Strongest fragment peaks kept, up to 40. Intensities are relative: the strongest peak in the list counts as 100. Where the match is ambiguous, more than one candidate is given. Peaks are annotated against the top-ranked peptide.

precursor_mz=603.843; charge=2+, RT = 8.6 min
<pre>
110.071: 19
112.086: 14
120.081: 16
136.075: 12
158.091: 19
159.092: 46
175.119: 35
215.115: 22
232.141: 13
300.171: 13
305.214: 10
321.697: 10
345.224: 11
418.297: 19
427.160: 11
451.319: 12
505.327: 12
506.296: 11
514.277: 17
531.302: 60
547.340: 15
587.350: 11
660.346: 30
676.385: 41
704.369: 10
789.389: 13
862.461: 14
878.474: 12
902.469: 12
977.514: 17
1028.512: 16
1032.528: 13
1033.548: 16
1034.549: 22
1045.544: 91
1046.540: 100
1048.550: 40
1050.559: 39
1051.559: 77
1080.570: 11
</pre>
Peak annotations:
m/z 175.12: y1 +R
m/z 232.14: y2 +G
m/z 345.22: y3 +L
m/z 531.30: y4 +W
m/z 660.35: y5 +E
m/z 789.39: y6 +E
m/z 418.30: b1 +(+304.21)-L
m/z 547.34: b2 +E
m/z 676.39: b3 +E
m/z 862.46: b4 +W
m/z 158.09: y1-NH3
m/z 215.12: y2-NH3
m/z 514.28: y4-NH3
m/z 112.09: immonium R-NH3
m/z 159.09: immonium W
m/z 305.21: tag ion
Match: (+304.21)-LEEWLGR 0.50 / (+304.21)-IEEWIGR 0.50
Precursor neutral mass: 1205.671 Da

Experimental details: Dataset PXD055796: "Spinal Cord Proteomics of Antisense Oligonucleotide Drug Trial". Species sampled: Homo sapiens. For digestion, trypsin was used. Spectra from Orbitrap Astral, fragmentation method HCD.